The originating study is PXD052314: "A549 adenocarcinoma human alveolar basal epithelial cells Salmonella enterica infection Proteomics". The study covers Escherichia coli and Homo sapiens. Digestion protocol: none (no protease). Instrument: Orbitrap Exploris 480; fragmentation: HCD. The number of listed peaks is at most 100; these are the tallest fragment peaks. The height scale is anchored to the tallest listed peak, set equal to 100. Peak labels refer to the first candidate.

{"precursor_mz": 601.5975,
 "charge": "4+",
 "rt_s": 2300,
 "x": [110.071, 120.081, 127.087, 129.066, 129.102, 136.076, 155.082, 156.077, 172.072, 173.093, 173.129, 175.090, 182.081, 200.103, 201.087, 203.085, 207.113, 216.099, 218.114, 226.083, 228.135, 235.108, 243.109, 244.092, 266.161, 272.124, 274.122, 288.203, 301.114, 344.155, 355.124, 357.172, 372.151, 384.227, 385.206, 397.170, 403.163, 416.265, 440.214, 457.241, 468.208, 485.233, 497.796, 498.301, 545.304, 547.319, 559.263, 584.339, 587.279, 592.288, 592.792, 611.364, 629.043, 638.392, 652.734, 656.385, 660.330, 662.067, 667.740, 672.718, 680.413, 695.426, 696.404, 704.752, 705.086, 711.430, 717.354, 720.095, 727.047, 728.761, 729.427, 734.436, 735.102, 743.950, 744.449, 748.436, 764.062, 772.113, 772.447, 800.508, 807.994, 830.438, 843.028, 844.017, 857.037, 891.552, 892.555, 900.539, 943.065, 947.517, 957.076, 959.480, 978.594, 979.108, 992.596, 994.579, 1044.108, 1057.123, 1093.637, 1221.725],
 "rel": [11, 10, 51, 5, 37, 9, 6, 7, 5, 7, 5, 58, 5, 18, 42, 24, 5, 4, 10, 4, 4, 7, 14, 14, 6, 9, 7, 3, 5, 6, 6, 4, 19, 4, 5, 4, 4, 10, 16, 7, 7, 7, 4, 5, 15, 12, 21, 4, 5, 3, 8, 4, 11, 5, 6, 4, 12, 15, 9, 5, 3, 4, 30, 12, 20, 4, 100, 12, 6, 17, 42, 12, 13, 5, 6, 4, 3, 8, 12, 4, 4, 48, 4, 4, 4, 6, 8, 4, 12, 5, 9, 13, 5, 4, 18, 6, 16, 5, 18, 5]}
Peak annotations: y2 +QA (218.114), y19(3+) (667.740), y21(3+) +AE (734.436), b2 +AM (203.085), b3 +A (274.122), b4 +E (403.163), b6 +AL (587.279), b10 (1093.637), b10(2+) (547.319), b20(2+) (1044.108), b20(3+) (696.404), b21(3+) +V (729.427), b22(3+) +Q (772.113), y2-H2O (200.103), y2-NH3 (201.087), y4-NH3 (357.172), y17-NH3(2+) (900.539), y18-NH3(2+) (957.076), y19-NH3(2+) (992.596), y20-NH3(2+) (1057.123), b9-H2O (947.517), b15-H2O(2+) (772.447), a2 (175.090), int(AEA) (272.124), int(AEAL) (385.206), H immonium (110.071)
Assignment: AMAEALIKHKPSVKGRAQLGVQA - 90%
Elemental formula: C105H183N33O29S
Calculated monoisotopic mass: 2402.3580 Da
Matched intensity: 34%
Backbone bonds with an ion: 8 of 22
Source protein: T-complex protein 1 subunit zeta (CCT6A, P40227)
Organism: Homo sapiens
Neutral mass: 2402.361 Da
Order not fixed by the main ion series: A1-M2, A5-L6, I7-K10, P11-G20